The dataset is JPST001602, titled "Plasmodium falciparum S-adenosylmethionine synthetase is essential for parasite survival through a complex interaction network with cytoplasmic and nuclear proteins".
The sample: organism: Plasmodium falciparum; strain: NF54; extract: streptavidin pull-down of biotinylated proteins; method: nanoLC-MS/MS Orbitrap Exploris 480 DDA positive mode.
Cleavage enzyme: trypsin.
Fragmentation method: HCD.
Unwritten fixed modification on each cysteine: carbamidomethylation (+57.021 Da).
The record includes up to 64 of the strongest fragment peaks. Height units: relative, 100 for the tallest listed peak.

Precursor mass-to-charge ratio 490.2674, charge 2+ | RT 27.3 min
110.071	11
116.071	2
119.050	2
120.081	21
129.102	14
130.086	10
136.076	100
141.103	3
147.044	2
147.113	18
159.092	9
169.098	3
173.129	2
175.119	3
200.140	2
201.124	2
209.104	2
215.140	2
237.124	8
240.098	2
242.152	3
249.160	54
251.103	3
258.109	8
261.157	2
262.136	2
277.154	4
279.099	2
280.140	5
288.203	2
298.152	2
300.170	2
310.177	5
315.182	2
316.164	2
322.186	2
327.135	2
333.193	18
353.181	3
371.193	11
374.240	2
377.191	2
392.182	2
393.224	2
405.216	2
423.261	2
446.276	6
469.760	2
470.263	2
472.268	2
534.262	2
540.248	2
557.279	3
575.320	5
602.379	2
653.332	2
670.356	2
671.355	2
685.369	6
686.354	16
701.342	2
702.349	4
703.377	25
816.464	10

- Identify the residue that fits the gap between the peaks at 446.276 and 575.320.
  It works out to 129.044, which fits glutamate (E) (residue mass 129.043).

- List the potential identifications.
  YIQEIWK
Reliability: 99%

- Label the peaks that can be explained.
  y1-H2O = 129.102, y1-NH3 = 130.086, immonium Y = 136.076, y1 = 147.113, immonium W = 159.092, int QE-H2O = 240.098, int IQ = 242.152, a2 = 249.160, int QE = 258.109, b2 = 277.154, int IW = 300.170, y2-H2O = 315.182, y2-NH3 = 316.164, y2 = 333.193, int IQE-H2O = 353.181, int IQE = 371.193, b3 = 405.216, y3 = 446.276, b4 = 534.262, y4 = 575.320, y5-H2O = 685.369, y5-NH3 = 686.354, y5 = 703.377, y6 = 816.464

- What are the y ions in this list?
  y1, y2, y3, y4, y5 and y6.